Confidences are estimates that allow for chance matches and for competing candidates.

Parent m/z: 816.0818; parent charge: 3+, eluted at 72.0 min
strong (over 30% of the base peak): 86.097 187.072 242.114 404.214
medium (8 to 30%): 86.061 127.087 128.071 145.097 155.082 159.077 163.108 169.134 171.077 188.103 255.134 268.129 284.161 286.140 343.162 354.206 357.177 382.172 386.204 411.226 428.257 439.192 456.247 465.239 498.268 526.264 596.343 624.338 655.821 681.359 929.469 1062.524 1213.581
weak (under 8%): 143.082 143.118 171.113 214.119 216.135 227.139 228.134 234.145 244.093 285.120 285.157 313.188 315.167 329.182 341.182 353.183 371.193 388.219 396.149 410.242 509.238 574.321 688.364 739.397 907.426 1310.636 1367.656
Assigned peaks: no ion series assigned
Leading candidate: no reliable match
Precursor neutral mass: 2445.224 Da

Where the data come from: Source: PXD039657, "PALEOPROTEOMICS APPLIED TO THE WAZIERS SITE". Ancient mammalian bones (about 130,000–120,000 years old, late Chibanian/early Upper Pleistocene) from an archaeological site with Neanderthal traces were analysed by proteomics to identify taxa from small samples. Collagen I peptides were matched to modern sequences by homology for taxonomic classification. Sample details: material: ancient bone (Pleistocene); extract: eFASP tryptic digest. Digest: trypsin. Instrument of acquisition: Q Exactive Plus.